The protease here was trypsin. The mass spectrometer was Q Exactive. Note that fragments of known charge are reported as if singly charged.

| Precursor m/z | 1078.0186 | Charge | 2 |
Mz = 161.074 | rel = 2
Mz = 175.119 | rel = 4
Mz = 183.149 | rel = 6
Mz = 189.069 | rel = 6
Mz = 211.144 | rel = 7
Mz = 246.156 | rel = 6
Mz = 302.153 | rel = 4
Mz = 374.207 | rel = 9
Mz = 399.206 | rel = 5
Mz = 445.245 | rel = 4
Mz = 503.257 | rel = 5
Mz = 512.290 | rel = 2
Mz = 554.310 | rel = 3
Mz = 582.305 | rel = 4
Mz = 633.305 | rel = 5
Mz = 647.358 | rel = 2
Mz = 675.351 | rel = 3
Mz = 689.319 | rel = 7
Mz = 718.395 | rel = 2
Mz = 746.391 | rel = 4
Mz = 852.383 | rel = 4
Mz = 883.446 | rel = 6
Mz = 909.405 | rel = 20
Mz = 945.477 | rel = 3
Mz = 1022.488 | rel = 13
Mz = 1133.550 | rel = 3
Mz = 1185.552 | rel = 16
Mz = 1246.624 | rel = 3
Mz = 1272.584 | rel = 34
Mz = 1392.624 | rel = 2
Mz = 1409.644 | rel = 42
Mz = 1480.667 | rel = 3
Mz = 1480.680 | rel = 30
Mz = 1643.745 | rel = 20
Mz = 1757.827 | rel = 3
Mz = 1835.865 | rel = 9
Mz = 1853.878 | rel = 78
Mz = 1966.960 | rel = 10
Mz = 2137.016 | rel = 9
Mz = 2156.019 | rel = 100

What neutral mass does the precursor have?
Result 2154.023 Da; calc: (m/z − 1.00728) × 2.

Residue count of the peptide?
19 residues long.

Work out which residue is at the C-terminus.
R = arginine.

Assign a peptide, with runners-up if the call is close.
1. GMLPLYAHSYLGYGEQEAR: 99%

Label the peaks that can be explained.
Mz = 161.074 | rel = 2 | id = a2
Mz = 175.119 | rel = 4 | id = y1
Mz = 183.149 | rel = 6 | id = internal LP-CO
Mz = 189.069 | rel = 6 | id = b2
Mz = 211.144 | rel = 7 | id = internal LP
Mz = 246.156 | rel = 6 | id = y2
Mz = 302.153 | rel = 4 | id = b3
Mz = 374.207 | rel = 9 | id = internal PLY
Mz = 399.206 | rel = 5 | id = b4
Mz = 445.245 | rel = 4 | id = internal PLYA
Mz = 503.257 | rel = 5 | id = y4
Mz = 512.290 | rel = 2 | id = b5
Mz = 554.310 | rel = 3 | id = ?
Mz = 582.305 | rel = 4 | id = internal PLYAH
Mz = 633.305 | rel = 5 | id = ?
Mz = 647.358 | rel = 2 | id = a6
Mz = 675.351 | rel = 3 | id = b6
Mz = 689.319 | rel = 7 | id = y6
Mz = 718.395 | rel = 2 | id = a7
Mz = 746.391 | rel = 4 | id = b7
Mz = 852.383 | rel = 4 | id = y7
Mz = 883.446 | rel = 6 | id = b8
Mz = 909.405 | rel = 20 | id = y8
Mz = 945.477 | rel = 3 | id = ?
Mz = 1022.488 | rel = 13 | id = y9
Mz = 1133.550 | rel = 3 | id = b10
Mz = 1185.552 | rel = 16 | id = y10
Mz = 1246.624 | rel = 3 | id = b11
Mz = 1272.584 | rel = 34 | id = y11
Mz = 1392.624 | rel = 2 | id = y12-NH3
Mz = 1409.644 | rel = 42 | id = y12
Mz = 1480.667 | rel = 3 | id = ?
Mz = 1480.680 | rel = 30 | id = y13
Mz = 1643.745 | rel = 20 | id = y14
Mz = 1757.827 | rel = 3 | id = ?
Mz = 1835.865 | rel = 9 | id = y16-H2O
Mz = 1853.878 | rel = 78 | id = y16
Mz = 1966.960 | rel = 10 | id = y17
Mz = 2137.016 | rel = 9 | id = ?
Mz = 2156.019 | rel = 100 | id = ?

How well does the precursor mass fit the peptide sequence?
The calculated m/z comes out at 1078.0175, for an error of +1.0 ppm.